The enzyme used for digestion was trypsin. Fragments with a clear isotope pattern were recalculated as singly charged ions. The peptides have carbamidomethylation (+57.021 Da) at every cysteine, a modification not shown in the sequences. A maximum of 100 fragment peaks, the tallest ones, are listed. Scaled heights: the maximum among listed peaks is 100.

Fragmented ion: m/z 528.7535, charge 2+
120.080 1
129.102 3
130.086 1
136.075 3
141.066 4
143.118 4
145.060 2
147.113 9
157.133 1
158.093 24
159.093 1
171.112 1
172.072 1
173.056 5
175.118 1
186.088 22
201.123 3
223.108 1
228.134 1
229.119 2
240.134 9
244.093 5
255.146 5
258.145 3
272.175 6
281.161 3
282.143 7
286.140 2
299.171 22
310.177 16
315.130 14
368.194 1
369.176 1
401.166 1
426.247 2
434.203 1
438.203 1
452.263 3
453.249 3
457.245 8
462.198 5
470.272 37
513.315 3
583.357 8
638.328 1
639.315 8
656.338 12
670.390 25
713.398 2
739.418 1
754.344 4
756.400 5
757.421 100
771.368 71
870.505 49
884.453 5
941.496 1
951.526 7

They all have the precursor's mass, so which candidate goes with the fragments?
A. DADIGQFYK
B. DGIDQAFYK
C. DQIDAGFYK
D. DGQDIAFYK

Candidate B: DGIDQAFYK.

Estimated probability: 0.99
Assigned peaks:
| m/z | ion |
|---|---|
| 120.080 | imm. F |
| 129.102 | y1-H2O |
| 130.086 | y1-NH3 |
| 136.075 | imm. Y |
| 145.060 | a2 |
| 147.113 | y1 |
| 173.056 | b2 |
| 258.145 | a3 |
| 286.140 | b3 |
| 310.177 | y2 |
| 315.130 | DQA internal |
| 401.166 | b4 |
| 457.245 | y3 |
| 462.198 | DQAF internal |
| 639.315 | y5-NH3 |
| 656.338 | y5 |
| 754.344 | y6-NH3 |
| 771.368 | y6 |
| 884.453 | y7 |